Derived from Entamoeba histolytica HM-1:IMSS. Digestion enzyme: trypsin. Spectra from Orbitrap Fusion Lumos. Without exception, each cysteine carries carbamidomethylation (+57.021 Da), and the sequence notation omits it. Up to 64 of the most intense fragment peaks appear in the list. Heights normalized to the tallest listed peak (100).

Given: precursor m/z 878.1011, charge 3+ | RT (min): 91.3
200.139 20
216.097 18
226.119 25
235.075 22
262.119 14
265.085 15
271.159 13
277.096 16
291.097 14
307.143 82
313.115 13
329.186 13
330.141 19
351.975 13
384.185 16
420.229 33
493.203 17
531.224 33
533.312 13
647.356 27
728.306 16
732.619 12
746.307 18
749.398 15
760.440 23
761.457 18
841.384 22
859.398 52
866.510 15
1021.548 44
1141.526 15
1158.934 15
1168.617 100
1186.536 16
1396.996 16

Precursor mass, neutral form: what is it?
Taking the proton mass 1.00728 off the m/z and then multiplying by 3 gives 2631.281 Da.

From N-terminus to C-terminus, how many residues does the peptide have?
Residues: 22.

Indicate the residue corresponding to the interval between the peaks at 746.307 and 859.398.
A difference of 113.091 is observed; it matches leucine or isoleucine (L/I), residue mass 113.084.

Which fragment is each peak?
1168.617 is y(9), 307.143 is y(2), 859.398 is b(8), 1021.548 is y(8), 420.229 is y(3), 531.224 is b(5), 647.356 is y(5), 226.119 is PQ internal, 760.440 is y(6), 235.075 is b(2), 841.384 is b(8)-H2O, 330.141 is SQN internal, 746.307 is b(7), 216.097 is SQ internal, 493.203 is YSQN internal, 728.306 is b(7)-H2O, 384.185 is SPQA internal, 262.119 is FN internal, 533.312 is y(4)

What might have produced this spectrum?
M[Oxidation]SPQASQLYSQNIFNFLNLICK, 0.99